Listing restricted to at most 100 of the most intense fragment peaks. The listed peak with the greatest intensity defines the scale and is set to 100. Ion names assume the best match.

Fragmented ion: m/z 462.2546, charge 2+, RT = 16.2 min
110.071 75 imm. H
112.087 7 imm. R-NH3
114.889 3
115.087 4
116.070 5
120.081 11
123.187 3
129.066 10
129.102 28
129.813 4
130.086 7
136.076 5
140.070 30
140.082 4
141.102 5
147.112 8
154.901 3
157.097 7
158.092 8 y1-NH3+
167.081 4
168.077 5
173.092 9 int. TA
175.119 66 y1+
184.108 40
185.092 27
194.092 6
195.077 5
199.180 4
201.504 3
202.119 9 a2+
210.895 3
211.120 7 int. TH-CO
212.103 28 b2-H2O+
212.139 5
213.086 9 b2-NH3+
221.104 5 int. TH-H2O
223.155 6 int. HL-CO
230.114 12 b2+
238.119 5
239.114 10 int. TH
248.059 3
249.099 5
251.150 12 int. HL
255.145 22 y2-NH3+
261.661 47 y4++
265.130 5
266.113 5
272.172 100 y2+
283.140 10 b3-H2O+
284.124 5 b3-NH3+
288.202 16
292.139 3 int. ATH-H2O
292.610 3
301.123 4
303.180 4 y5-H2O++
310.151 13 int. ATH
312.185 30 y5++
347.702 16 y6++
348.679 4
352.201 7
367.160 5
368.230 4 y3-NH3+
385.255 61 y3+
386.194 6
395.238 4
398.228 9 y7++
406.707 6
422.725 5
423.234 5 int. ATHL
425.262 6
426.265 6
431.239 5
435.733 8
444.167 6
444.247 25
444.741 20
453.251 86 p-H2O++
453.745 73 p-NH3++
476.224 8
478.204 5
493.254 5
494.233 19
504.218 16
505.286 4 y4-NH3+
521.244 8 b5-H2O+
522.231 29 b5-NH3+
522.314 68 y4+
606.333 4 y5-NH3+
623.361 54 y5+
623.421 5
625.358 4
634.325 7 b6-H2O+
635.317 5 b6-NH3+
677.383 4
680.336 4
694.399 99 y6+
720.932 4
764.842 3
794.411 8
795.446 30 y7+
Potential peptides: {"QTATHLPR": "99%"}
PTMs: none; Formula: C39H66N14O12; Theoretical neutral mass: 922.4985 Da; Precursor error: -4.1 ppm; Intensity explained: 69%; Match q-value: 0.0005

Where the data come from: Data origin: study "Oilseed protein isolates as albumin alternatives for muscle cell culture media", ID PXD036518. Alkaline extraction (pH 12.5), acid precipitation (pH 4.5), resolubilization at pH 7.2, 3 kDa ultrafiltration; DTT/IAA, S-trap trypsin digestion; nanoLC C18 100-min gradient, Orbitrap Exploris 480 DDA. The sample: organism: Brassica napus; material: rapeseed protein isolate; extract: alkaline extraction, acid precipitation, soluble at pH 7.2, ultrafiltration 3 kDa. enzyme=trypsin. Instrument = Orbitrap Exploris 480; fragmentation = HCD.